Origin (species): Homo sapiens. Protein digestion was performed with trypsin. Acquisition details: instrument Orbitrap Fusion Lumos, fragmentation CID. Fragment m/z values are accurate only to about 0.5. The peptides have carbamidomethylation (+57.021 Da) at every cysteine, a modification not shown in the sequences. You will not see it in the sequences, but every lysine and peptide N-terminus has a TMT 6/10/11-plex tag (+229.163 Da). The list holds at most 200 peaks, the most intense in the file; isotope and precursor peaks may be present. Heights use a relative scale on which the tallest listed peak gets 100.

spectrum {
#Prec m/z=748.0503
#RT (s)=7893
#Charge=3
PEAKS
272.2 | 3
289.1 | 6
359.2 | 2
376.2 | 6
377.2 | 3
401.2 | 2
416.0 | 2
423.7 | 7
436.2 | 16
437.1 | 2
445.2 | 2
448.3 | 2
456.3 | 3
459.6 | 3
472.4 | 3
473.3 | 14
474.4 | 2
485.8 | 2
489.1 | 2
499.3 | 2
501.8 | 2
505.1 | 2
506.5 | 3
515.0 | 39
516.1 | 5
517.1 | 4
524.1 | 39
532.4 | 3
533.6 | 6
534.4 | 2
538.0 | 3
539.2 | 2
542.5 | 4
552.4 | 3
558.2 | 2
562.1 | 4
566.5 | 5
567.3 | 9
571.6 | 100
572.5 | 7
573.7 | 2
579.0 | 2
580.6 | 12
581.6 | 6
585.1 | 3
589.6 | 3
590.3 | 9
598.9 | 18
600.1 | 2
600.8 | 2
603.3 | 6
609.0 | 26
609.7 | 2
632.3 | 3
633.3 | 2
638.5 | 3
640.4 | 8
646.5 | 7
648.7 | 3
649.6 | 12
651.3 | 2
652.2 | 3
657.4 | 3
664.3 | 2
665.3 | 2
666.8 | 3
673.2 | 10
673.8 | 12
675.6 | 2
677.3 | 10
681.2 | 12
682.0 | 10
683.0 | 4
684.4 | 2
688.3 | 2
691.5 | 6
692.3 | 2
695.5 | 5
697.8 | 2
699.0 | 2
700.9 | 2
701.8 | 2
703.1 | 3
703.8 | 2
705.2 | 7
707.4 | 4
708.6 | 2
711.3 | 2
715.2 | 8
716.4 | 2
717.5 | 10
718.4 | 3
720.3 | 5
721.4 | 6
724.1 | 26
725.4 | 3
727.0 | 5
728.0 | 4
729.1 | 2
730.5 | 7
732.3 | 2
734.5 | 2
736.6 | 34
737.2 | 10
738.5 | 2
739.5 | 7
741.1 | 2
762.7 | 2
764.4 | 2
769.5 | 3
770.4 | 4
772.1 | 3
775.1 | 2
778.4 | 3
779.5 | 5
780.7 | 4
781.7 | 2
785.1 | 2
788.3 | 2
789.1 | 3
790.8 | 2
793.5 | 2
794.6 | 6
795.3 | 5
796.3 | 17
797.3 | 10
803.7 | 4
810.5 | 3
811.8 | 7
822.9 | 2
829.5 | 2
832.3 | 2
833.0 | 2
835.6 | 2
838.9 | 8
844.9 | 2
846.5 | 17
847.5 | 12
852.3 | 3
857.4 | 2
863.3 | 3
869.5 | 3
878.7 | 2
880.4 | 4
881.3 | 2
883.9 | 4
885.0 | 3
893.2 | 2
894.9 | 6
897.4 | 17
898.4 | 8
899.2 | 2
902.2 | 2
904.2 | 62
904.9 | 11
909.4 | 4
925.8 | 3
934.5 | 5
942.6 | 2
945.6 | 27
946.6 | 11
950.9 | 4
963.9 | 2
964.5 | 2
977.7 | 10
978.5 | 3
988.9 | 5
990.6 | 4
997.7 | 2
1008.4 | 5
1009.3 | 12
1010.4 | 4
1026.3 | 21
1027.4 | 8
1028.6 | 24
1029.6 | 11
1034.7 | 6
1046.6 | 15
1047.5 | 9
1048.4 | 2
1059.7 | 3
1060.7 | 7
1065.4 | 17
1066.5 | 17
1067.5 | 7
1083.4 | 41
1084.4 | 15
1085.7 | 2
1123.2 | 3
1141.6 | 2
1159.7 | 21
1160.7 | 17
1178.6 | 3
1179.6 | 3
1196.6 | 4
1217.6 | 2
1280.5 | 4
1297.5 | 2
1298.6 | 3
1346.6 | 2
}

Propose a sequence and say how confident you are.
ILFNEVTIGETDNMFNR, very strong, 99%

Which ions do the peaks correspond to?
571.6 = b8-H2O 2+, 904.2 = b14 2+, 1083.4 = y9, 524.1 = b7 2+, 945.6 = b6, 724.1 = b11 2+, 609.0 = b9 2+, 1028.6 = b7-H2O, 1159.7 = b8, 598.9 = y10 2+, 897.4 = y7, 846.5 = b5, 796.3 = y6, 1065.4 = y9-H2O, 1160.7 = b8 M+1, 436.2 = y3, 1046.6 = b7, 1084.4 = y9 M+1, 473.3 = b6 2+, 673.8 = b10 2+, 681.2 = y5, 649.6 = y11 2+, 580.6 = b8 2+, 946.6 = b6 M+1, 717.5 = b4, 797.3 = y6 M+1, 977.7 = b15 2+, 1047.5 = b7 M+1, 567.3 = y4, 898.4 = y7 M+1, 603.3 = b3, 289.1 = y2, 1196.6 = y10, 456.3 = b2, 718.4 = b4 M+1, 1297.5 = y11, 437.1 = y3 M+1

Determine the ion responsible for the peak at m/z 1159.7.
m/z 1159.7 represents b8, namely the first 8 residues (ILFNEVTI), charge 1+.

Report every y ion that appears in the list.
y2, y3, y4, y5, y6, y7, y9, y10 and y11.

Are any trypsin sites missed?
None were missed.

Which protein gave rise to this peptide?
Beta-mannosidase (MANBA, O00462), residues 109 to 125.